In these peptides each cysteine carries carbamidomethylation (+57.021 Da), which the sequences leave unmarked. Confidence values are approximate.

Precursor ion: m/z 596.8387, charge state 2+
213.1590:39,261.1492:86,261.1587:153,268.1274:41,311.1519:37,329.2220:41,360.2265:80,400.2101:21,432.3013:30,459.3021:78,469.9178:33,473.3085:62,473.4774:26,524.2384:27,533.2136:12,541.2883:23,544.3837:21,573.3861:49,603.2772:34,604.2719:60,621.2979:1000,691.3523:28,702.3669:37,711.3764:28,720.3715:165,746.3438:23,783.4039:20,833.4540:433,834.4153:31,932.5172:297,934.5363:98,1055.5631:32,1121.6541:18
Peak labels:
524.24 y4
621.30 y5 +P
311.15 y5²⁺
720.37 y6 +V
833.45 y7 +L
932.52 y8 +V
261.16 b2 +FI
360.23 b3 +V
473.31 b4 +L
604.27 y5-NH3
213.16 int. IV
Best hit: FIVLVPFSDR (confident)
Mods: none
Molecular formula: C58H89N13O14
Theoretical neutral mass: 1191.6652 Da
Precursor error: -2.0 ppm
Share of listed intensity explained: 74%
Cleavages seen: 5 of 9
Residues the ladder does not order: F1-I2, F7-R10

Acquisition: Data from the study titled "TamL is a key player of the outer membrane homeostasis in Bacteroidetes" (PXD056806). Sample origin: Flavobacterium johnsoniae. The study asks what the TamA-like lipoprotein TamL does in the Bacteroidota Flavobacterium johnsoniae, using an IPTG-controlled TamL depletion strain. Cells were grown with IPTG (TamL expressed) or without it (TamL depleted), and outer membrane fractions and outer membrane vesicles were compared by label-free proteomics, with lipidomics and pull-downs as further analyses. The sample: medium: CYE medium. Proteins were subjected to digestion with trypsin. Spectrometer: timsTOF Pro.